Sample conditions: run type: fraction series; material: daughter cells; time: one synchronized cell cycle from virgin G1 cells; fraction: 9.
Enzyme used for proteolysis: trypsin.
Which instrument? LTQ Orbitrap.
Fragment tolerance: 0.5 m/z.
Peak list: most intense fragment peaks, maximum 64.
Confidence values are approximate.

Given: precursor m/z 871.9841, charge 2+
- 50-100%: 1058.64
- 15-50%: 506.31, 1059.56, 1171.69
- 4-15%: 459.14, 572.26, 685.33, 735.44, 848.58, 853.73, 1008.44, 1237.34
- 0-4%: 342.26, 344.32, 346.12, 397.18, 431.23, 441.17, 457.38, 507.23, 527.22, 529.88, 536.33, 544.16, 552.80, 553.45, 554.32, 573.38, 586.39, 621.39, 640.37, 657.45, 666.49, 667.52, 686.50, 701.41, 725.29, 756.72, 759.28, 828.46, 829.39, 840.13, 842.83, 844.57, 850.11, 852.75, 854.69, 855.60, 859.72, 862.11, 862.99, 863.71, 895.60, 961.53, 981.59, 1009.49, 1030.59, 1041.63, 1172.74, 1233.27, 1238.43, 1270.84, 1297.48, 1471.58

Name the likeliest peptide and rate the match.
* ILDMVIPLINDPHPR (99%)

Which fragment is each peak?
506.31	y4
507.23	y4+i
529.88	y9^2
554.32	b5-H2O
572.26	b5
573.38	b5+i
586.39	y10^2
657.45	a6
667.52	b6-H2O
685.33	b6
686.50	b6+i
701.41	y12^2
735.44	y6
848.58	y7
895.60	b8
961.53	y8
1008.44	b9
1009.49	b9+i
1058.64	y9
1059.56	y9+i
1171.69	y10
1172.74	y10+i
1270.84	y11

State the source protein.
Importin subunit beta-3 (PSE1, P32337), residues 409 to 423.